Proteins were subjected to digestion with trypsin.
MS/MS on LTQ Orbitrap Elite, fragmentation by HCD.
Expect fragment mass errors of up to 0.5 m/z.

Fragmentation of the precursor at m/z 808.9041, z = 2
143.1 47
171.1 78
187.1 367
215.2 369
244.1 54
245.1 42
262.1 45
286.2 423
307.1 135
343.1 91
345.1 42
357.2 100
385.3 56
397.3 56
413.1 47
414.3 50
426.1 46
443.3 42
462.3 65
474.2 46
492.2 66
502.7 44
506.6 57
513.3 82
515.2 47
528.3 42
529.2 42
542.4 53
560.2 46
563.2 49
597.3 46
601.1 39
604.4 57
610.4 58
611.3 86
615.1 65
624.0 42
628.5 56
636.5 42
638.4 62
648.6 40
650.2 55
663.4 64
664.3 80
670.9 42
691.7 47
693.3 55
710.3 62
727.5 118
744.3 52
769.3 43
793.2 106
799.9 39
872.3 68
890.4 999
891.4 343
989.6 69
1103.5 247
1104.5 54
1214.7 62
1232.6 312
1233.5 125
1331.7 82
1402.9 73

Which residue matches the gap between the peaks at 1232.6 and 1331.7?
The gap is 99.1, which matches valine (V), residue mass 99.1.

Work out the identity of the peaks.
187.1,a2
215.2,b2
286.2,b3
345.1,y3-H2O
357.2,a4
385.3,b4
397.3,y7^2+
474.2,y4-H2O
492.2,y4
563.2,y5
610.4,b6-H2O
611.3,b6-NH3
628.5,b6
664.3,y6
710.3,b7-NH3
727.5,b7
799.9,p-H2O^2+
872.3,y8-H2O
890.4,y8
891.4,y8 M+1
989.6,y9
1103.5,y10
1104.5,y10 M+1
1214.7,y11-H2O
1232.6,y11
1233.5,y11 M+1
1331.7,y12

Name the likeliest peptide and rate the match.
TLAVENVPETAESEK (firm, 99%)

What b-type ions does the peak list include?
b2, b3, b4, b6 and b7.

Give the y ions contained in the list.
y4, y5, y6, y7, y8, y9, y10, y11 and y12.